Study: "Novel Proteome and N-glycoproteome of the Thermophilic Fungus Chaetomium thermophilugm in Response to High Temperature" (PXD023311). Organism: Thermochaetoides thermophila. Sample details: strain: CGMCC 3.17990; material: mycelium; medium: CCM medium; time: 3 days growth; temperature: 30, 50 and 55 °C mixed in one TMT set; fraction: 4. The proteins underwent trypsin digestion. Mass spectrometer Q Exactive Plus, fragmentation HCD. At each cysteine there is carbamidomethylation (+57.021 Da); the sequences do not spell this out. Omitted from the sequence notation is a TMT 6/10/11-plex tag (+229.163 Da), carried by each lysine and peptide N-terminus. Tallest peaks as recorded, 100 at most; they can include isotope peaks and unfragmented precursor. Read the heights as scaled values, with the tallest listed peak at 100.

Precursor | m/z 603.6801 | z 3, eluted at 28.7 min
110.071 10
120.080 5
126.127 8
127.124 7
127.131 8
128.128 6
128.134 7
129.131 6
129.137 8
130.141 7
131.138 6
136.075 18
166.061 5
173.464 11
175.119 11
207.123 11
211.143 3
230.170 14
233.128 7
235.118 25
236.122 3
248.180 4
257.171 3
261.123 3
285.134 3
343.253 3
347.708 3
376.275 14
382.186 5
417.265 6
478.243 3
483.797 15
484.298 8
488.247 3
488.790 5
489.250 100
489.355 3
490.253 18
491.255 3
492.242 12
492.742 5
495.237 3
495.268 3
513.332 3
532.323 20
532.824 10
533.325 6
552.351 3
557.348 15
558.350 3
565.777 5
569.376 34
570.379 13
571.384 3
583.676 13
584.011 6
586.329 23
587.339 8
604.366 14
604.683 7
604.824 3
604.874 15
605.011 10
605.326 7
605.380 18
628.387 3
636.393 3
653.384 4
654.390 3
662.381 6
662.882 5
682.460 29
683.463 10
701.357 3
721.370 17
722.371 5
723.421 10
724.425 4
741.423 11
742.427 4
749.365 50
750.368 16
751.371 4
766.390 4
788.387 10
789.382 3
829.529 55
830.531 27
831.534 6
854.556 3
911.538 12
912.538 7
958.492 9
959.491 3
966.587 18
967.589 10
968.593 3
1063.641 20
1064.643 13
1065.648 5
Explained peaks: y1 +K = 376.275; y2 +H = 513.332; y2++ = 257.171; b1 +L = 343.253; b3 +FY = 653.384; immonium H = 110.071; immonium F = 120.080; immonium Y = 136.075; whole tag = 230.170; tag reporter = 126.127; tag reporter = 127.124; tag reporter = 127.131; tag reporter = 128.128; tag reporter = 128.134; tag reporter = 129.131; tag reporter = 129.137; tag reporter = 130.141; tag reporter = 131.138
Candidates:
* LFYLGSLDASHK (prob. 90%)
Error: -3.0 ppm
Intensity explained: 13%
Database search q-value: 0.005
Residues the ladder does not order: F2-Y3, L4-S10